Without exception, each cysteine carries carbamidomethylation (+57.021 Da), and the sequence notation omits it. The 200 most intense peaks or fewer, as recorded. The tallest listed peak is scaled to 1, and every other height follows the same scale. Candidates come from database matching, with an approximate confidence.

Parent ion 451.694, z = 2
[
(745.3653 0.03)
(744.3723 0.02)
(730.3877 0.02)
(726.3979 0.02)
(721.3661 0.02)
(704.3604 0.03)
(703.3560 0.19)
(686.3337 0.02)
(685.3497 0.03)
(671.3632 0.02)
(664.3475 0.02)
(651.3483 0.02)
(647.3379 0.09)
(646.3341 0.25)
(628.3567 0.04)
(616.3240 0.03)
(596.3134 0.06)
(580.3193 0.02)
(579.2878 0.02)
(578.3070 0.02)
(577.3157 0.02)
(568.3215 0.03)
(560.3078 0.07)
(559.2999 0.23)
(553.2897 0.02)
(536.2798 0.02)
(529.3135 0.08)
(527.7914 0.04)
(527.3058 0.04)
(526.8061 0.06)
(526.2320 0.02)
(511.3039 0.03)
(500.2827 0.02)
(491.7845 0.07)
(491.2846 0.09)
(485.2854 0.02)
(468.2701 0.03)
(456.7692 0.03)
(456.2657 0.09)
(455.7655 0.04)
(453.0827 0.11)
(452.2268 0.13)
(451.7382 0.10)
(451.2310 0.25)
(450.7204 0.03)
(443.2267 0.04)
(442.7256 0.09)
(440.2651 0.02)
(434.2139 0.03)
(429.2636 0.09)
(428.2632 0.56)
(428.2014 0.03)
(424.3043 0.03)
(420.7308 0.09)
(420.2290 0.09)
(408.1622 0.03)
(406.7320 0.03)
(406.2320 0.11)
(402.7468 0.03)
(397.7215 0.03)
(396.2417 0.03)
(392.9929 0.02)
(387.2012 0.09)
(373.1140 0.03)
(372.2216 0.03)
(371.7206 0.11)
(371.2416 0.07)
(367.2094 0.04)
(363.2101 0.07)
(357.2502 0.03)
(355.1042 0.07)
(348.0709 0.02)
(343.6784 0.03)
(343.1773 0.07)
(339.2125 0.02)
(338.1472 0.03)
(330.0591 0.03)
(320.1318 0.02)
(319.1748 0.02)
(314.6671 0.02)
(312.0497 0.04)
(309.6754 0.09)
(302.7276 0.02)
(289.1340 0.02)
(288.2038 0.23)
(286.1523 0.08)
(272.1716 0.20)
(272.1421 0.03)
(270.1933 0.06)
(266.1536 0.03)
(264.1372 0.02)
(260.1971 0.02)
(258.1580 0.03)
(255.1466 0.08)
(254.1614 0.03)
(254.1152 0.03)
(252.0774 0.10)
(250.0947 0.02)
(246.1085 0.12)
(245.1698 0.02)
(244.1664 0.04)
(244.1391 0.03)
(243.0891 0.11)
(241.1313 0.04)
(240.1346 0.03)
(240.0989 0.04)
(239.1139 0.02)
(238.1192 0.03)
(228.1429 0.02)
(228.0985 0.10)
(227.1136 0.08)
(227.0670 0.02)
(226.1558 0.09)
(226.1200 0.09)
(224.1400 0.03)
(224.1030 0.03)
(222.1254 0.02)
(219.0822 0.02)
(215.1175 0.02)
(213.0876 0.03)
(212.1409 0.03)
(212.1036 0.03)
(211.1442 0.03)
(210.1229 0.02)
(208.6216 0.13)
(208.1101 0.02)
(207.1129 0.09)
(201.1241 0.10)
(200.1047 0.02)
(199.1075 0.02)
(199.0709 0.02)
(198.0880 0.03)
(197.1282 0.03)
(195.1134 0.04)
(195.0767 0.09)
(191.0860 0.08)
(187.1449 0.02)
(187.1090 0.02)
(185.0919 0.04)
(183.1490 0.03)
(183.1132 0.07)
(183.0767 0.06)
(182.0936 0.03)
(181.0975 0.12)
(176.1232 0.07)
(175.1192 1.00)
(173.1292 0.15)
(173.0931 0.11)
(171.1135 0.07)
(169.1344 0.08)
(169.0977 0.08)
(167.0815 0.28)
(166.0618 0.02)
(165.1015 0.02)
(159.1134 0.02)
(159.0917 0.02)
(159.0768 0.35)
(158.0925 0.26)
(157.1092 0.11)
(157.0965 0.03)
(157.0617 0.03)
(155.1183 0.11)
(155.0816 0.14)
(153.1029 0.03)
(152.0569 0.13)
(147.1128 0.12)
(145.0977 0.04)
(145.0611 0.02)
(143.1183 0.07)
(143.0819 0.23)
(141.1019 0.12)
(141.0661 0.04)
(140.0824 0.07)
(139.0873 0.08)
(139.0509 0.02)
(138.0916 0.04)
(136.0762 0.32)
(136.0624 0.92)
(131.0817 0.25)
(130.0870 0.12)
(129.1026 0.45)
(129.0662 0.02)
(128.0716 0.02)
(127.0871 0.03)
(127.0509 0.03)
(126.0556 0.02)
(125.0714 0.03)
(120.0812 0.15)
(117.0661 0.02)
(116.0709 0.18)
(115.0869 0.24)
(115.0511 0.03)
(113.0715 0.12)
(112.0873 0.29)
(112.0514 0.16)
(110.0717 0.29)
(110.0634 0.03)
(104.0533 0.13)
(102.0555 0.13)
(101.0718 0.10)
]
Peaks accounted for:
175.1192  y(1) +R
288.2038  y(2) +L
526.2320  y(4) +GT[Phospho]
159.0768  b(2) +TG
246.1085  b(3) +S
157.1092  y(1)-H2O
158.0925  y(1)-NH3
270.1933  y(2)-H2O
371.2416  y(3)-H3PO4
428.2632  y(4)-H3PO4
559.2999  y(5)-H3PO4
320.1318  y(5)-H2O++
646.3341  y(6)-H3PO4
703.3560  y(7)-H3PO4
141.0661  b(2)-H2O
228.0985  b(3)-H2O
131.0817  a(2)
104.0533  immonium M
112.0873  immonium R-NH3
176.1232  y(1) M+1
429.2636  y(4)-H3PO4 M+1
560.3078  y(5)-H3PO4 M+1
647.3379  y(6)-H3PO4 M+1
704.3604  y(7)-H3PO4 M+1
Top candidate: TGSMGT[Phospho]LR (near certain)
Formula: C32H60N11O15PS | Calculated mass: 901.3729 Da | Share of listed intensity explained: 29% | Precursor neutral mass: 901.373 Da

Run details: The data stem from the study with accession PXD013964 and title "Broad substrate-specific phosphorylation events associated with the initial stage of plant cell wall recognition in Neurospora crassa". The sample was sourced from Neurospora crassa. Recorded for this sample: strain: FGSC 2489; genotype: wild type; medium: Vogel's salts, pre-grown on 2% sucrose; treatment: D-glucose; dose: 2 mM; time: 2 minute; extract: IMAC phosphopeptide enrichment. Mass spectrometer used: Q Exactive.